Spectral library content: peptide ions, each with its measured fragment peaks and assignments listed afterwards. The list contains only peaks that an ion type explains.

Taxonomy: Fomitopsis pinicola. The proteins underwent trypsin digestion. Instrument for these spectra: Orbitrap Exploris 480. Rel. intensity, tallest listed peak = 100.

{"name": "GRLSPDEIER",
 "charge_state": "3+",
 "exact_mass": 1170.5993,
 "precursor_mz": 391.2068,
 "data": [[755.37,14,"b7"],[661.31,25,"y5"],[626.32,48,"b6"],[546.29,46,"y4"],[528.27,17,"y4-H2O"],[417.25,56,"y3"],[414.24,100,"b4"],[396.24,18,"b4-H2O"],[386.25,19,"a4"],[327.22,11,"b3"],[304.16,64,"y2"],[286.15,11,"y2-H2O"],[256.15,16,"b5++"],[214.13,18,"b2"],[197.10,12,"b2-NH3"],[175.12,72,"y1"],[158.09,17,"y1-NH3"]]}
Chance of being right: 0.99

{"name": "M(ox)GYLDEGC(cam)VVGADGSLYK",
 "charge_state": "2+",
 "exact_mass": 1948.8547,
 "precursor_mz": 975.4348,
 "data": [[1582.72,20,"y15"],[1469.66,31,"y14"],[1354.63,19,"y13"],[1225.59,36,"y12"],[1008.55,21,"y10"],[909.48,32,"y9"],[810.40,83,"y8"],[682.35,24,"y6"],[567.31,33,"y5"],[368.13,100,"b3"],[340.13,19,"a3"],[310.17,15,"y2"],[304.13,30,"b3-CH4SO"],[205.06,33,"b2"],[136.08,72,"immonium Y"]]}
Chance of being right: 0.99